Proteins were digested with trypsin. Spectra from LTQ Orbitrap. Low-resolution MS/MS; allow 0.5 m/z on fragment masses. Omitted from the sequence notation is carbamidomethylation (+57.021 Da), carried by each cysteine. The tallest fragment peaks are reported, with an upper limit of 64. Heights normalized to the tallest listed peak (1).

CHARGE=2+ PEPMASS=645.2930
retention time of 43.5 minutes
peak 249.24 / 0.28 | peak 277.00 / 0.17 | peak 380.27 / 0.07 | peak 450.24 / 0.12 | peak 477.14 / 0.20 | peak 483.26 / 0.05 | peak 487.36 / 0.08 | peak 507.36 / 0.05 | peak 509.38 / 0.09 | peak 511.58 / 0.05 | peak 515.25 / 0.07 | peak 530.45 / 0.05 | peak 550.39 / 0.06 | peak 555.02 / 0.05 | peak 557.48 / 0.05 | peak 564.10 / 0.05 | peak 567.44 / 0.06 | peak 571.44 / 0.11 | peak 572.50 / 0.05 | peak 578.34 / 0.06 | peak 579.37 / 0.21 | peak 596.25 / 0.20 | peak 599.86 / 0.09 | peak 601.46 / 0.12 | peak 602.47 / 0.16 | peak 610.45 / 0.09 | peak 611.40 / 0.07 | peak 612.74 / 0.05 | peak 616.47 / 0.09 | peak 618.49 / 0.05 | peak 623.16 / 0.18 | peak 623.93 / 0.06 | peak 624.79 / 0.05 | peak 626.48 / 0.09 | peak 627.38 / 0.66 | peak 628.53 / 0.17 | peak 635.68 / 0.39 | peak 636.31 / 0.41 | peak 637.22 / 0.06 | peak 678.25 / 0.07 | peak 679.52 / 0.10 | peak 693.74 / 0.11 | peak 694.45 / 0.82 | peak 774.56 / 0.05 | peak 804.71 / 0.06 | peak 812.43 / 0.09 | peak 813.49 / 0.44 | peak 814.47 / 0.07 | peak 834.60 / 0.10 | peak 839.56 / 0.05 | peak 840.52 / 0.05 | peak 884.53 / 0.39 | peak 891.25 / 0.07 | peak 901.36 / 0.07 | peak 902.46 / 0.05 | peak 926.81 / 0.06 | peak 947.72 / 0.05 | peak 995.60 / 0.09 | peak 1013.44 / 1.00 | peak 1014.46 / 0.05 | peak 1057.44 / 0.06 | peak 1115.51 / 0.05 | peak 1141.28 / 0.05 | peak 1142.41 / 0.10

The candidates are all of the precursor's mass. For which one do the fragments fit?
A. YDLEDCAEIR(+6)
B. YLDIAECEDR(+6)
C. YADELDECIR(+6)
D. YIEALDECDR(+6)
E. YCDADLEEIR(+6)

D
Matched b and y ions per candidate: 2 for A, 4 for B, 1 for C, 8 for D and 3 for E.

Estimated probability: 0.98
Peaks accounted for: 249.24 = a2 | 277.00 = b2 | 477.14 = b4 | 507.36 = y8^2 | 567.44 = y4-H2O | 636.31 = precursor-H2O^2 | 813.49 = y6 | 814.47 = y6 13C | 834.60 = b7 | 884.53 = y7 | 995.60 = y8-H2O | 1013.44 = y8 | 1014.46 = y8 13C